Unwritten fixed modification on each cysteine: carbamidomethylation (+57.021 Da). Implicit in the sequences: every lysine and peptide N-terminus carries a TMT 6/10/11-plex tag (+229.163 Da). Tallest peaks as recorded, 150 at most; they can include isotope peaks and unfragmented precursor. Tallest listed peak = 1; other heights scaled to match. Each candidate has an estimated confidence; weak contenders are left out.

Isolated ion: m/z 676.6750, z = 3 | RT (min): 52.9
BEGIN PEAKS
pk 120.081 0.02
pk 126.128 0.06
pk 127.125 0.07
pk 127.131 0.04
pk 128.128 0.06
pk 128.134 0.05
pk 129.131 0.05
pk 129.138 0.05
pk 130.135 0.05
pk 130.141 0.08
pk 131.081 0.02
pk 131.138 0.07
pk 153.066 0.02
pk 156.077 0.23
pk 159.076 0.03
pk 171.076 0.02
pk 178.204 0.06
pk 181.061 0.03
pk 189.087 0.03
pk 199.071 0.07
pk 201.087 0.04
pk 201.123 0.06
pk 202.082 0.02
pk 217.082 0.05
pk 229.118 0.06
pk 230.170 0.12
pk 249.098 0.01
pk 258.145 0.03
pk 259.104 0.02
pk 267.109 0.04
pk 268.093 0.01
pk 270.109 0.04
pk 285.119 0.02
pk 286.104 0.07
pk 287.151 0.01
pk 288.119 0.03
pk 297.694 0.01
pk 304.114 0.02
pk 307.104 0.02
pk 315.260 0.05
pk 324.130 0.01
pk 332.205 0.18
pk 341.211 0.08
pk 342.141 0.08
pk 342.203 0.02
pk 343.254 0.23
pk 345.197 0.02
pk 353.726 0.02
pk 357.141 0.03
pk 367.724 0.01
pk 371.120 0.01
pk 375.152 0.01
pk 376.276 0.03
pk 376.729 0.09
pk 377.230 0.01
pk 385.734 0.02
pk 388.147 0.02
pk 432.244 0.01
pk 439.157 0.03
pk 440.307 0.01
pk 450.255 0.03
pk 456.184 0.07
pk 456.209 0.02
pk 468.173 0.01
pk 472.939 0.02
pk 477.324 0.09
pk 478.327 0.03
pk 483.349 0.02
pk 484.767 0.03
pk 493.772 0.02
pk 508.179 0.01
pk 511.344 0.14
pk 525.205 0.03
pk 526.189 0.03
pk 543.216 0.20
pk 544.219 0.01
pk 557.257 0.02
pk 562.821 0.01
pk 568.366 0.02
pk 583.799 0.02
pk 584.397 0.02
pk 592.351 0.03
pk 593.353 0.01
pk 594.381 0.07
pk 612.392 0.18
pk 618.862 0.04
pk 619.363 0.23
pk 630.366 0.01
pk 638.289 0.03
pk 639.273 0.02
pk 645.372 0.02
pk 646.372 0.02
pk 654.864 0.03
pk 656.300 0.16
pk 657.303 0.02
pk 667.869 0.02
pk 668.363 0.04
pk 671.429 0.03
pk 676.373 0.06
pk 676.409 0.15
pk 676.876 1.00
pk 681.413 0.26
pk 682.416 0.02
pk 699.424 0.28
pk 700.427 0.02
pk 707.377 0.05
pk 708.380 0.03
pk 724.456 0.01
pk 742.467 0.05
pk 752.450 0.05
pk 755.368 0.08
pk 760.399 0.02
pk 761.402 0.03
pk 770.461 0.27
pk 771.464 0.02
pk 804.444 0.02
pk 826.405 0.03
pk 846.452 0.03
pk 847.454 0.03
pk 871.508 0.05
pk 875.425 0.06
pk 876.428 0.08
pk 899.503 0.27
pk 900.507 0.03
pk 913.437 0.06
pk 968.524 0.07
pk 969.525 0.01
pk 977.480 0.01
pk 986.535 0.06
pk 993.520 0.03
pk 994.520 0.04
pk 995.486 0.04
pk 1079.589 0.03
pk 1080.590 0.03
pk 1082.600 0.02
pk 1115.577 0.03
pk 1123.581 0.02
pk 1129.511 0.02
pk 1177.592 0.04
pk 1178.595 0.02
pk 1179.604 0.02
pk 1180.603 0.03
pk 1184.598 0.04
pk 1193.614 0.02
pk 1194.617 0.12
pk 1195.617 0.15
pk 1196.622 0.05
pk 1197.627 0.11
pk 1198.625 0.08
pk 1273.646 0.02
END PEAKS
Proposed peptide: LPATSAESESAVISNGEH
Confidence in the match: secure, 99%
Runners-up: nothing close
Modified residues: only the fixed ones; Formula: C82[13C]4H139N22[15N]O33; Monoisotopic mass: 2027.0010 Da; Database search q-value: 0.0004; Protein: Hydroxymethylglutaryl-CoA synthase, cytoplasmic (Hmgcs1, Q8JZK9); Position in protein: 503-520; Residues whose order the peaks leave open: none
Peak identities: 699.42 (b5), 899.50 (b7), 770.46 (b6), 681.41 (b5-18), 343.25 (b1), 156.08 (y1), 543.22 (y5), 612.39 (b4), 656.30 (y6), 511.34 (b3), 230.17 (intact tag), 755.37 (y7), 130.14 (tag reporter), 342.14 (y3), 199.07 (internal-ES-18), 594.38 (b4-18), 286.10 (internal-SES-18), 131.14 (tag reporter), 968.52 (b8-18), 456.18 (y4), 127.13 (tag reporter), 201.12 (internal-IS), 128.13 (tag reporter), 126.13 (tag reporter), 986.54 (b8), 913.44 (y9), 130.14 (tag reporter), 129.14 (tag reporter), 315.26 (a1), 752.45 (b6-18), 129.13 (tag reporter), 128.13 (tag reporter), 217.08 (internal-ES), 871.51 (a7), 742.47 (a6), 127.13 (tag reporter), 1184.60 (b10-18), 270.11 (internal-SAE-18), 201.09 (internal-AE), 267.11 (y2-18), 826.41 (y8), 526.19 (y5-17), 525.21 (y5-18), 189.09 (internal-TS), 159.08 (internal-SA), 1115.58 (b9), 288.12 (internal-SAE), 900.51 (b7 M+1), 439.16 (y4-17), 258.15 (internal-SAV), 671.43 (a5), 638.29 (y6-18), 771.46 (b6 M+1), 171.08 (internal-TS-18), 700.43 (b5 M+1), 285.12 (y2), 584.40 (a4), 131.08 (internal-SA-28), 483.35 (a3), 1273.65 (b11), 259.10 (internal-SNG), 388.15 (internal-SNGE), 657.30 (y6 M+1), 639.27 (y6-17), 1129.51 (y11), 304.11 (internal-SES), 682.42 (b5-18 M+1), 202.08 (internal-SN), 557.26 (internal-PATSAE), 440.31 (b2), 375.15 (internal-SAES), 324.13 (y3-18), 544.22 (y5 M+1), 969.53 (b8-18 M+1)

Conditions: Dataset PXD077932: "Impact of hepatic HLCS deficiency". Species: Mus musculus. Sample conditions: run type: fraction series; material: liver; genotype: Hlcs floxed; time: 24 h fasted; tmt mix: eGFP-injected control and iCre-injected Hlcs liver knockout; fraction: 20. The protease used was trypsin. Instrument and fragmentation method: Orbitrap Fusion Lumos, HCD.